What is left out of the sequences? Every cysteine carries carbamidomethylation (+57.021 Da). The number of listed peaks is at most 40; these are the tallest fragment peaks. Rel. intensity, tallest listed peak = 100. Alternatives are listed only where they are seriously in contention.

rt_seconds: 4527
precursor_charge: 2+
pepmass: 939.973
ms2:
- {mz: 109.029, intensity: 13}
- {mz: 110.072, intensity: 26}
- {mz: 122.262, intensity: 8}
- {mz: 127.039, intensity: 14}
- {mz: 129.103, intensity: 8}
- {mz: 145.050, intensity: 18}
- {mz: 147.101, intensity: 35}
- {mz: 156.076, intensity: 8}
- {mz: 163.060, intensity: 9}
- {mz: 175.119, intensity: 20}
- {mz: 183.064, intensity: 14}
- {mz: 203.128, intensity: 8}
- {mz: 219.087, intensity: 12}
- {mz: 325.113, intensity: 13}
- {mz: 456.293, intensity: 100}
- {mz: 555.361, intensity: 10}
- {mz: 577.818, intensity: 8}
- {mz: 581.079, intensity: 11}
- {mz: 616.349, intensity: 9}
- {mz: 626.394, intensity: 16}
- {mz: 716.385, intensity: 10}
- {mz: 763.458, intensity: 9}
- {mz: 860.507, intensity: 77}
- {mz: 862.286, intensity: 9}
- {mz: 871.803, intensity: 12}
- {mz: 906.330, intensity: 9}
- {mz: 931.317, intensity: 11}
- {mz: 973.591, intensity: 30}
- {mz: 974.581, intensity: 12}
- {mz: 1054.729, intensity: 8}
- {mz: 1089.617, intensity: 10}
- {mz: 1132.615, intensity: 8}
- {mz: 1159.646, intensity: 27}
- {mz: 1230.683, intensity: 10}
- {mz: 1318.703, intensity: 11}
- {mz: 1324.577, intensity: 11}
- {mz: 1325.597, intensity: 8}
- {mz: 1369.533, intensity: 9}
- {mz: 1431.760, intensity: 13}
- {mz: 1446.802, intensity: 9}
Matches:
1. SSTGDGGSAADLPHAVPLAR (confidence 99%)
Modified residues: none
Monoisotopic mass: 1877.9232 Da
Share of listed intensity explained: 56%
Cleavages seen: 10 of 19
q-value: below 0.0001
Taxon: Chlamydomonas reinhardtii
Fragment assignments:
| m/z | ion |
|---|---|
| 110.072 | imm H |
| 175.119 | y1 |
| 456.293 | y4 |
| 555.361 | y5 |
| 626.394 | y6 |
| 716.385 | y15++ |
| 763.458 | y7 |
| 860.507 | y8 |
| 906.330 | b11 |
| 973.591 | y9 |
| 1159.646 | y11 |
| 1230.683 | y12 |
| 1324.577 | b15 |
| 1431.760 | y15 |

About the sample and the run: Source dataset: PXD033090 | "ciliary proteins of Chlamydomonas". Species sampled: Chlamydomonas reinhardtii. Experimental condition: strain: 21gr (CC-1690, mt+); genotype: wild type; material: cilia. The peptides result from digestion with trypsin. Measured on Q Exactive HF (HCD).